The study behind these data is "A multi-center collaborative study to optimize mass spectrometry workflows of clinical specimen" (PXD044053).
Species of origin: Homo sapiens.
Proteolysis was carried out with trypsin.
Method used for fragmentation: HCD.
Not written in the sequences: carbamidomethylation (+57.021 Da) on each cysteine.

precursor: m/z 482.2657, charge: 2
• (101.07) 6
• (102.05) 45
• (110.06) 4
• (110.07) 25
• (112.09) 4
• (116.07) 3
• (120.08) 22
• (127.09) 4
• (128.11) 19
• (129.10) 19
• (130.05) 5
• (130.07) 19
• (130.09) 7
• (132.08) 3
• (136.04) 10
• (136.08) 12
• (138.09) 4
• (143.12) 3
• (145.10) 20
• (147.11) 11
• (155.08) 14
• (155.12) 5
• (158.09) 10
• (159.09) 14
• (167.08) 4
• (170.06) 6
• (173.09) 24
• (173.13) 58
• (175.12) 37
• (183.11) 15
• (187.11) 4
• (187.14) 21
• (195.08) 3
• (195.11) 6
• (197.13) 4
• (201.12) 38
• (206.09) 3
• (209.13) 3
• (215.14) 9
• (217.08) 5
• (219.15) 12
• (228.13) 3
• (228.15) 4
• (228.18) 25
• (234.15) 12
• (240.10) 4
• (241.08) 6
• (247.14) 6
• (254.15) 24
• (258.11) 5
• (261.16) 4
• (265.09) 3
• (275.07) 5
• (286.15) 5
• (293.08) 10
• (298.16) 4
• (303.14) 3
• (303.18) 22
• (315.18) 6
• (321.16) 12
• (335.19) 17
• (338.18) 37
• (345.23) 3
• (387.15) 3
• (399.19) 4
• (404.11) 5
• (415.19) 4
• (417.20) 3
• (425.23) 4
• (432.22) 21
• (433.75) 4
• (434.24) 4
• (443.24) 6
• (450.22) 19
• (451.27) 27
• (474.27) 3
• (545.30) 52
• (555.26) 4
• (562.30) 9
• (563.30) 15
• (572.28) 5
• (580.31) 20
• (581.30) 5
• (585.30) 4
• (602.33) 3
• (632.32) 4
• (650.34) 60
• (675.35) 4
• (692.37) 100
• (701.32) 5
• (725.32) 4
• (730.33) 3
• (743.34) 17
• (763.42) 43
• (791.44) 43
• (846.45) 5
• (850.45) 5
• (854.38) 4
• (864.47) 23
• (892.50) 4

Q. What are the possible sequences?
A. ATVFLEQR (99%)

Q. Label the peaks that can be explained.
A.
101.07  Imm-Q
102.05  Imm-E
112.09  Imm-R-NH3
120.08  Imm-F
145.10  a2
155.08  b2-H2O
158.09  y1-NH3
173.09  b2
175.12  y1
254.15  b3-H2O
286.15  y2-NH3
303.18  y2
415.19  y3-NH3
432.22  y3
545.30  y4
675.35  y5-NH3
692.37  y5
791.44  y6

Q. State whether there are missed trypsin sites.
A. None present.

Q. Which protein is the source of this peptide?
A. UPF0764 protein C16orf89 (C16orf89, Q6UX73), residues 46 to 53.

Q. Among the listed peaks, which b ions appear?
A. b2.